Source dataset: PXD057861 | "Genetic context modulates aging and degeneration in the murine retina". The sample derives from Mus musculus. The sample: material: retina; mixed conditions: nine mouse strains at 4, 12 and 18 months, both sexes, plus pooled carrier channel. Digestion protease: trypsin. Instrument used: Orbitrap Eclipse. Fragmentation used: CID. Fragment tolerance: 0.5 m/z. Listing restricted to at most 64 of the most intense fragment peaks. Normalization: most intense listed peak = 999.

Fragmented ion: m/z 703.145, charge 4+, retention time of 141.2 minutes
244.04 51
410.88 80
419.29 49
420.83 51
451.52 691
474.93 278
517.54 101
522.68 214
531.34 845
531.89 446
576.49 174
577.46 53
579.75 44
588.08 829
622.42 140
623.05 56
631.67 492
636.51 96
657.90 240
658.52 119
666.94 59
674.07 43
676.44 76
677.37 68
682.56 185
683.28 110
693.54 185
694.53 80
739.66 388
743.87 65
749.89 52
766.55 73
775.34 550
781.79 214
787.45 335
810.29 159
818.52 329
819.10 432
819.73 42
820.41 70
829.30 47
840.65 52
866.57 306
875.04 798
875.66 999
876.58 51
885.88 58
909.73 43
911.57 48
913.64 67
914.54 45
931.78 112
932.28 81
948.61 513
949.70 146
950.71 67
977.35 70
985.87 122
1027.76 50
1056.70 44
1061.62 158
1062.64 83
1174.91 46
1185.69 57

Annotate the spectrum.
{"b5 2+": 410.88, "y5 2+": 420.83, "y1": 451.52, "b6 2+": 474.93, "b3": 576.49, "b8 2+": 588.08, "b9 2+": 631.67, "y3": 636.51, "b10-H2O 2+": 657.90, "b10 2+": 666.94, "y4-NH3": 676.44, "y10 2+": 682.56, "y4": 693.54, "y4 isotope": 694.53, "y11 2+": 739.66, "y12 2+": 775.34, "y13 2+": 818.52, "b13 2+": 829.30, "y5": 840.65, "y14 2+": 875.04, "y6": 911.57, "y15 2+": 931.78, "b6": 948.61, "b6 isotope": 949.70, "b16 2+": 985.87, "b7": 1061.62, "b7 isotope": 1062.64, "b8": 1174.91}

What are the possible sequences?
[TMTpro]-GTLEDQIISANPLLEAFGNAK[TMTpro] (prob. 99%)

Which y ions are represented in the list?
y1, y3, y4, y5, y6, y10, y11, y12, y13, y14 and y15.